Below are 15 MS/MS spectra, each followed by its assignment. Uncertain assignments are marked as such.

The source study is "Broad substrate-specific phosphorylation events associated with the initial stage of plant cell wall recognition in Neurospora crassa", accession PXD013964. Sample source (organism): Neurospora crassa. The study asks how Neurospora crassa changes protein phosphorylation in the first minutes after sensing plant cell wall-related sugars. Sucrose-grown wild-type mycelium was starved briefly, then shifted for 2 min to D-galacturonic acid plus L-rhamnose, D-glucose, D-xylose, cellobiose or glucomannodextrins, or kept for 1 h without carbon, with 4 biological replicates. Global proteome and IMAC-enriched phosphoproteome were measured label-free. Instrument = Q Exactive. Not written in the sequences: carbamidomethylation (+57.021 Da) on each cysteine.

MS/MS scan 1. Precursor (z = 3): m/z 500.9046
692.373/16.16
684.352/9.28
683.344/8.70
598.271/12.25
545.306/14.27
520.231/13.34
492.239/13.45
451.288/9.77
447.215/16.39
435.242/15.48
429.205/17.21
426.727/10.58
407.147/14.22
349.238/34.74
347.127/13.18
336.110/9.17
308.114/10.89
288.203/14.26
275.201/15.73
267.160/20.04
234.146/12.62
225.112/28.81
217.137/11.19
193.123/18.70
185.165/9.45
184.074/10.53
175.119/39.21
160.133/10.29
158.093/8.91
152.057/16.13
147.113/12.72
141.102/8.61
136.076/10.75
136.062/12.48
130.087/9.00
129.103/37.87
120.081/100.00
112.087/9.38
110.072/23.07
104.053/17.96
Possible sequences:
#1 S(+79.97)NRNSGIFQELR, low
#2 SNRNS(+79.97)GIFQELR, low
Same sequence; the site is what is uncertain.
Assignments, assuming the first:
692.373/16.16 (y(5))
684.352/9.28 (unassigned)
683.344/8.70 (unassigned)
598.271/12.25 (b(6)-H3PO4)
545.306/14.27 (y(4))
520.231/13.34 (unassigned)
492.239/13.45 (unassigned)
451.288/9.77 (unassigned)
447.215/16.39 (unassigned)
435.242/15.48 (unassigned)
429.205/17.21 (unassigned)
426.727/10.58 (unassigned)
407.147/14.22 (unassigned)
349.238/34.74 (unassigned)
347.127/13.18 (unassigned)
336.110/9.17 (unassigned)
308.114/10.89 (unassigned)
288.203/14.26 (y(2))
275.201/15.73 (unassigned)
267.160/20.04 (unassigned)
234.146/12.62 (unassigned)
225.112/28.81 (unassigned)
217.137/11.19 (unassigned)
193.123/18.70 (unassigned)
185.165/9.45 (unassigned)
184.074/10.53 (b(2)-H3PO4)
175.119/39.21 (y(1))
160.133/10.29 (unassigned)
158.093/8.91 (y(1)-NH3)
152.057/16.13 (unassigned)
147.113/12.72 (unassigned)
141.102/8.61 (unassigned)
136.076/10.75 (unassigned)
136.062/12.48 (unassigned)
130.087/9.00 (unassigned)
129.103/37.87 (unassigned)
120.081/100.00 (Imm-F)
112.087/9.38 (Imm-R-NH3)
110.072/23.07 (unassigned)
104.053/17.96 (unassigned)

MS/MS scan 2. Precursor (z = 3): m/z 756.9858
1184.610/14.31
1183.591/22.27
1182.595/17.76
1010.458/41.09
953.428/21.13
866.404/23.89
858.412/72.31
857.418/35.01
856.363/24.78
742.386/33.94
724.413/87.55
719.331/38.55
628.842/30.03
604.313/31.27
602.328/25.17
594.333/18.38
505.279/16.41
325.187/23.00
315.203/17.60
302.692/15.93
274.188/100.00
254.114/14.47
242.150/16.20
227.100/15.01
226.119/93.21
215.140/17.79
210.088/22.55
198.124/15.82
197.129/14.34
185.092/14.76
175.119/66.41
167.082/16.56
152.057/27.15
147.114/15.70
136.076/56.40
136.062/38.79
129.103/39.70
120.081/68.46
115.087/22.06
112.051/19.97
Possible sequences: no reliable match

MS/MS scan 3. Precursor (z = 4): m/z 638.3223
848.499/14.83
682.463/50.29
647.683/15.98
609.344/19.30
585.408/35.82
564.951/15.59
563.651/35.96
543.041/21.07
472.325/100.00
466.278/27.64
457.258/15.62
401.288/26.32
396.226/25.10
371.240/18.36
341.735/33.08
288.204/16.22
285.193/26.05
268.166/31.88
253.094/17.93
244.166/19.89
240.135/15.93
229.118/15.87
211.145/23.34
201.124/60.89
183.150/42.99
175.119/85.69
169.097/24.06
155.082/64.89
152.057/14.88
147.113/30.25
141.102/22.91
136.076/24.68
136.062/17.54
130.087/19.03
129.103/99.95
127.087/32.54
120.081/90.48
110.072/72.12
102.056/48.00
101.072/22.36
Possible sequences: no peptide assigned

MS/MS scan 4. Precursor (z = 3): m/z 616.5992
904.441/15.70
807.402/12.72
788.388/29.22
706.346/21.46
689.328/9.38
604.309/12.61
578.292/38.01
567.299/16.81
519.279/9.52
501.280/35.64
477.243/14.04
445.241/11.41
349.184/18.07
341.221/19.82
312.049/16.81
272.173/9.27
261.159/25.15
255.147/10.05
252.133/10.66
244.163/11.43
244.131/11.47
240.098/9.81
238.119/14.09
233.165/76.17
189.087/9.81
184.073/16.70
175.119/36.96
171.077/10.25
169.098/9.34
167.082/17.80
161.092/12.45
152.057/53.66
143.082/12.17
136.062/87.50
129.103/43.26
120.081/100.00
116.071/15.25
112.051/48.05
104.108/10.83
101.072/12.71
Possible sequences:
#1 FLEESGNS(+79.97)PTQTQSSR, moderate
#2 FLEES(+79.97)GNSPTQTQSSR, very low
Same sequence; the site is what is uncertain.
Assignments, assuming the first:
904.441/15.70 (y(8))
807.402/12.72 (y(7))
788.388/29.22 (unassigned)
706.346/21.46 (y(6))
689.328/9.38 (y(6)-NH3)
604.309/12.61 (unassigned)
578.292/38.01 (y(5))
567.299/16.81 (unassigned)
519.279/9.52 (unassigned)
501.280/35.64 (unassigned)
477.243/14.04 (y(4))
445.241/11.41 (unassigned)
349.184/18.07 (y(3))
341.221/19.82 (unassigned)
312.049/16.81 (unassigned)
272.173/9.27 (unassigned)
261.159/25.15 (b(2))
255.147/10.05 (unassigned)
252.133/10.66 (unassigned)
244.163/11.43 (unassigned)
244.131/11.47 (unassigned)
240.098/9.81 (unassigned)
238.119/14.09 (unassigned)
233.165/76.17 (a(2))
189.087/9.81 (unassigned)
184.073/16.70 (unassigned)
175.119/36.96 (y(1))
171.077/10.25 (unassigned)
169.098/9.34 (unassigned)
167.082/17.80 (unassigned)
161.092/12.45 (unassigned)
152.057/53.66 (unassigned)
143.082/12.17 (unassigned)
136.062/87.50 (unassigned)
129.103/43.26 (unassigned)
120.081/100.00 (Imm-F)
116.071/15.25 (unassigned)
112.051/48.05 (unassigned)
104.108/10.83 (unassigned)
101.072/12.71 (Imm-Q)

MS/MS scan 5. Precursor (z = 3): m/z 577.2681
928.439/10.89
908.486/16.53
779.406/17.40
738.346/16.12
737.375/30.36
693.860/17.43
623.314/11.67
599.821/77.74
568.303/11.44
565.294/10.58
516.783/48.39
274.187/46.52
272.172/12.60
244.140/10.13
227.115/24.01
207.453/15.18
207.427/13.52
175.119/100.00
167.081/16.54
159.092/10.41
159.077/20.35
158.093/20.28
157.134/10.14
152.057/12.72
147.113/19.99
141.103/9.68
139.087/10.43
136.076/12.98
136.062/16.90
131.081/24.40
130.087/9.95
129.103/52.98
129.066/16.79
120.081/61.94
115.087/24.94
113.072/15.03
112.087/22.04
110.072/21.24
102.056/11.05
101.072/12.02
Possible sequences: no reliable match

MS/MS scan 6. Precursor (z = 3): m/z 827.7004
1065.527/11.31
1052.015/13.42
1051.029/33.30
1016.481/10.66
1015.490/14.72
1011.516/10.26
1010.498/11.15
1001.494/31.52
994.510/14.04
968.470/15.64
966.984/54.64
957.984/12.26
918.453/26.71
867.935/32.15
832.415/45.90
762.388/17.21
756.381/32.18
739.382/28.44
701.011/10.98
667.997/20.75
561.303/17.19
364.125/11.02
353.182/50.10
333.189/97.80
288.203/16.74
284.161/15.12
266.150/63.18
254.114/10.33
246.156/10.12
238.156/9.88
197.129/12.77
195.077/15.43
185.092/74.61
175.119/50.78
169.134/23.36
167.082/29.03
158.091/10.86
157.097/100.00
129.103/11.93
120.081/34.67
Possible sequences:
#1 S(+79.97)PVSPTAGEFTFAPRQS(+79.97)LDSAR, low
#2 SPVS(+79.97)PTAGEFTFAPRQS(+79.97)LDSAR, very low
#3 S(+79.97)PVSPTAGEFT(+79.97)FAPRQSLDSAR, very low
#4 SPVS(+79.97)PTAGEFT(+79.97)FAPRQSLDSAR, very low
Same sequence; the site is what is uncertain.
Assignments, assuming the first:
1065.527/11.31 (unassigned)
1052.015/13.42 (unassigned)
1051.029/33.30 (unassigned)
1016.481/10.66 (unassigned)
1015.490/14.72 (unassigned)
1011.516/10.26 (y(9)-H3PO4)
1010.498/11.15 (y(19)-H3PO4²⁺)
1001.494/31.52 (unassigned)
994.510/14.04 (unassigned)
968.470/15.64 (b(18)-H3PO4²⁺)
966.984/54.64 (y(18)-H3PO4²⁺)
957.984/12.26 (unassigned)
918.453/26.71 (y(17)-H3PO4²⁺)
867.935/32.15 (y(16)-H3PO4²⁺)
832.415/45.90 (y(15)-H3PO4²⁺)
762.388/17.21 (unassigned)
756.381/32.18 (unassigned)
739.382/28.44 (y(13)-H3PO4²⁺)
701.011/10.98 (unassigned)
667.997/20.75 (unassigned)
561.303/17.19 (y(5))
364.125/11.02 (b(3))
353.182/50.10 (b(4)-H3PO4)
333.189/97.80 (y(3))
288.203/16.74 (unassigned)
284.161/15.12 (int. PVS)
266.150/63.18 (b(3)-H3PO4)
254.114/10.33 (unassigned)
246.156/10.12 (y(2))
238.156/9.88 (unassigned)
197.129/12.77 (int. PV)
195.077/15.43 (unassigned)
185.092/74.61 (int. SP)
175.119/50.78 (y(1))
169.134/23.36 (int. PV-CO)
167.082/29.03 (b(2)-H3PO4)
158.091/10.86 (y(1)-NH3)
157.097/100.00 (int. SP-CO)
129.103/11.93 (unassigned)
120.081/34.67 (Imm-F)

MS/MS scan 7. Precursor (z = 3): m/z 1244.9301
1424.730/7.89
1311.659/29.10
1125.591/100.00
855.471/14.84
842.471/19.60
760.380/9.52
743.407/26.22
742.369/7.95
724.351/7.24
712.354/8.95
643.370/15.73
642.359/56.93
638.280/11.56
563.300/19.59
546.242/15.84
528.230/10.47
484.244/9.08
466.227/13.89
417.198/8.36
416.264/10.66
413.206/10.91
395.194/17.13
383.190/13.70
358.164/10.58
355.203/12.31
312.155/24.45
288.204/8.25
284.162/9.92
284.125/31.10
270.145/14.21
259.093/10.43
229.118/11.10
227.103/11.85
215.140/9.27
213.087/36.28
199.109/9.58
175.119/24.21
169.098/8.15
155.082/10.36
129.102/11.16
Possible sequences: unknown

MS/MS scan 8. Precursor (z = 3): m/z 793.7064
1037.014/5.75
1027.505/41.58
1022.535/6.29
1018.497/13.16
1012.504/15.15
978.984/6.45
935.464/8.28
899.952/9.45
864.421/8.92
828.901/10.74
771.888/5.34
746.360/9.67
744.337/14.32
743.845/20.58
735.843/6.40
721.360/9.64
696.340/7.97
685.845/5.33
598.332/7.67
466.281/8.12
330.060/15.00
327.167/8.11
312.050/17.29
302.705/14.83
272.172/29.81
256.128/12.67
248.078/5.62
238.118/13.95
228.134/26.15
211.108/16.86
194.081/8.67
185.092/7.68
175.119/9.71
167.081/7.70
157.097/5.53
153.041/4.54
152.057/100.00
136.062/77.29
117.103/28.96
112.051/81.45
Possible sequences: no peptide assigned

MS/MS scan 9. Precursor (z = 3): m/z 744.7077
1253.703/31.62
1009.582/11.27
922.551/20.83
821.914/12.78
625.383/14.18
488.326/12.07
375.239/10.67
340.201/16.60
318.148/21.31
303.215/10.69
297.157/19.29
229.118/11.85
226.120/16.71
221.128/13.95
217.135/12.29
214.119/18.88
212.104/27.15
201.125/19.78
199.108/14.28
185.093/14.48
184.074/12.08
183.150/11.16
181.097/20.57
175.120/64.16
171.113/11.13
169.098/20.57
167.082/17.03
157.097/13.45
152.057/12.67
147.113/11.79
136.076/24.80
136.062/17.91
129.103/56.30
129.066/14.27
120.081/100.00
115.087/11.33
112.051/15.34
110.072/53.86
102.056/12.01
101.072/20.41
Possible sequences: none found

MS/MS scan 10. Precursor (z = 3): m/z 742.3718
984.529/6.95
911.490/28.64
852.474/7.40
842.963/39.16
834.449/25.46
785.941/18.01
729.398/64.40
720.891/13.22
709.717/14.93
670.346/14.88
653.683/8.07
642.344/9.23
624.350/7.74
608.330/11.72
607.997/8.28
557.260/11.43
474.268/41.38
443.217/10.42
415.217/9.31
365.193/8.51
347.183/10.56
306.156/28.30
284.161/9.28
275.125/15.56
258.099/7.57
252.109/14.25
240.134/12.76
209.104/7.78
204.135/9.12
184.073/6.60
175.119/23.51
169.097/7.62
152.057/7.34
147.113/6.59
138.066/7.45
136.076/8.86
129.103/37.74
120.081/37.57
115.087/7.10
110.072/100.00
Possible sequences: no reliable match

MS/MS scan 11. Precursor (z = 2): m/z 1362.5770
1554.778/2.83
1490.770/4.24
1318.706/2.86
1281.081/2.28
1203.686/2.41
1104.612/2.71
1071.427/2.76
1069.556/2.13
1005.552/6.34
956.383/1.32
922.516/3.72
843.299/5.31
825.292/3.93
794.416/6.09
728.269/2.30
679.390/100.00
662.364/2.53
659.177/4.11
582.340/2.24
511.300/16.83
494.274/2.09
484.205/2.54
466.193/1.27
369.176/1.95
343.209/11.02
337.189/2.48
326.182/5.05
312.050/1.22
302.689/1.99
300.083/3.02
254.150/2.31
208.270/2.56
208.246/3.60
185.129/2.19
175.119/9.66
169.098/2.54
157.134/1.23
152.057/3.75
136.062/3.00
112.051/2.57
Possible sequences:
#1 LAS(+79.97)DDEDDLDGDDVVM(+15.99)KDPAPAPAR at M+1, very high
Intensity explained: 86%
Assignments:
1554.778/2.83 (y(15))
1490.770/4.24 (y(15)-CH4SO)
1318.706/2.86 (y(13)-CH4SO)
1281.081/2.28 (unassigned)
1203.686/2.41 (y(12)-CH4SO)
1104.612/2.71 (y(11)-CH4SO)
1071.427/2.76 (b(19)²⁺)
1069.556/2.13 (y(10))
1005.552/6.34 (y(10)-CH4SO)
956.383/1.32 (b(9)-H3PO4)
922.516/3.72 (y(9))
843.299/5.31 (b(8)-H3PO4)
825.292/3.93 (unassigned)
794.416/6.09 (y(8))
728.269/2.30 (b(7)-H3PO4)
679.390/100.00 (y(7))
662.364/2.53 (y(7)-NH3)
659.177/4.11 (unassigned)
582.340/2.24 (y(6))
511.300/16.83 (y(5))
494.274/2.09 (y(5)-NH3)
484.205/2.54 (b(5)-H3PO4)
466.193/1.27 (unassigned)
369.176/1.95 (b(4)-H3PO4)
343.209/11.02 (y(3))
337.189/2.48 (int. PAPA)
326.182/5.05 (y(3)-NH3)
312.050/1.22 (unassigned)
302.689/1.99 (unassigned)
300.083/3.02 (unassigned)
254.150/2.31 (b(3)-H3PO4)
208.270/2.56 (unassigned)
208.246/3.60 (unassigned)
185.129/2.19 (b(2))
175.119/9.66 (y(1))
169.098/2.54 (int. PA)
157.134/1.23 (a(2))
152.057/3.75 (unassigned)
136.062/3.00 (unassigned)
112.051/2.57 (unassigned)

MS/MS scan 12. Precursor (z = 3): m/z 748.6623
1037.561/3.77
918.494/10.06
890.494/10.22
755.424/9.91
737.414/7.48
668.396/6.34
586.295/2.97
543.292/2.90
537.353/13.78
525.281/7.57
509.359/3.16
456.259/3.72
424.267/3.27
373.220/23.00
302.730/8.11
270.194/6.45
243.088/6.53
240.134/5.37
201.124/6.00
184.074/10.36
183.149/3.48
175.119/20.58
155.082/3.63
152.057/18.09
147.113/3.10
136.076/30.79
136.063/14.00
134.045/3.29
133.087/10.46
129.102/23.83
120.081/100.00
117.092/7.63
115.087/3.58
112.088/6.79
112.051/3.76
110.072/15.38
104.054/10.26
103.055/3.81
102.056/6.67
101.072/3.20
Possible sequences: none found

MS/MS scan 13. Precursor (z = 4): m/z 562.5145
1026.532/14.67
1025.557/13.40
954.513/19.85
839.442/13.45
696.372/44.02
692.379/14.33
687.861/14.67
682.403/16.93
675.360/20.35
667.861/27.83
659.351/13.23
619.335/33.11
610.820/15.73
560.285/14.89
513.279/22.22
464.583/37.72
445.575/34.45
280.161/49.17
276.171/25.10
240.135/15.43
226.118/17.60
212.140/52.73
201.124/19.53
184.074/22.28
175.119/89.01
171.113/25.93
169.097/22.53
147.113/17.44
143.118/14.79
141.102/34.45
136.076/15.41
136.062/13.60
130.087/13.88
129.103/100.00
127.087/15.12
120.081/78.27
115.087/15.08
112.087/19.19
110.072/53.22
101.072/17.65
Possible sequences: no peptide assigned

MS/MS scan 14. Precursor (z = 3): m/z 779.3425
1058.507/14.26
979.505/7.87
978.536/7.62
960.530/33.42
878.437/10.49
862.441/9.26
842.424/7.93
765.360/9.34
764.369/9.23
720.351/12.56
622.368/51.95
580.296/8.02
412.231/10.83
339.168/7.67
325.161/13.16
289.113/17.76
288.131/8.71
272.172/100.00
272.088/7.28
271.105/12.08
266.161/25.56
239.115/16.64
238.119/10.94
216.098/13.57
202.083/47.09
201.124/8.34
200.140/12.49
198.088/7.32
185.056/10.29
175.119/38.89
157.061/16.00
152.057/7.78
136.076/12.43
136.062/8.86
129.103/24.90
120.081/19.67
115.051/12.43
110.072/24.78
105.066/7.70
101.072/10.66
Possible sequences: unknown

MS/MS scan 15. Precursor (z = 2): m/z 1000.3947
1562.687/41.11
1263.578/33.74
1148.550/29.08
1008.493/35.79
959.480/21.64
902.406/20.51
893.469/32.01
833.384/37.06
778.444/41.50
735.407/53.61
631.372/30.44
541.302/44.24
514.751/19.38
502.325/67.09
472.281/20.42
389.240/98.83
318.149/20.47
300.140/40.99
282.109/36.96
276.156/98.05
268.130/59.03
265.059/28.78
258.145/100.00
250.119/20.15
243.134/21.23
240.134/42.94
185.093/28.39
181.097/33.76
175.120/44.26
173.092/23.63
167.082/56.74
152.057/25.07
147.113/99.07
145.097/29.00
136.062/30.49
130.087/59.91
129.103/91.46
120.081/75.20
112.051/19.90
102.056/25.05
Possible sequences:
#1 ATPS(+79.97)TTDS(+79.97)ADDFELLEK, low
#2 ATPST(+79.97)TDS(+79.97)ADDFELLEK, very low
#3 ATPSTT(+79.97)DS(+79.97)ADDFELLEK, very low
#4 AT(+79.97)PSTTDS(+79.97)ADDFELLEK, very low
Same sequence; the site is what is uncertain.
Assignments, assuming the first:
1562.687/41.11 (unassigned)
1263.578/33.74 (y(11)-H3PO4)
1148.550/29.08 (y(10)-H3PO4)
1008.493/35.79 (y(8))
959.480/21.64 (unassigned)
902.406/20.51 (unassigned)
893.469/32.01 (y(7))
833.384/37.06 (unassigned)
778.444/41.50 (y(6))
735.407/53.61 (unassigned)
631.372/30.44 (y(5))
541.302/44.24 (unassigned)
514.751/19.38 (unassigned)
502.325/67.09 (y(4))
472.281/20.42 (unassigned)
389.240/98.83 (y(3))
318.149/20.47 (unassigned)
300.140/40.99 (unassigned)
282.109/36.96 (unassigned)
276.156/98.05 (y(2))
268.130/59.03 (unassigned)
265.059/28.78 (int. PS(+79.97))
258.145/100.00 (y(2)-H2O)
250.119/20.15 (unassigned)
243.134/21.23 (int. EL)
240.134/42.94 (unassigned)
185.093/28.39 (unassigned)
181.097/33.76 (unassigned)
175.120/44.26 (unassigned)
173.092/23.63 (b(2))
167.082/56.74 (unassigned)
152.057/25.07 (unassigned)
147.113/99.07 (y(1))
145.097/29.00 (a(2))
136.062/30.49 (unassigned)
130.087/59.91 (y(1)-NH3)
129.103/91.46 (y(1)-H2O)
120.081/75.20 (Imm-F)
112.051/19.90 (unassigned)
102.056/25.05 (Imm-E)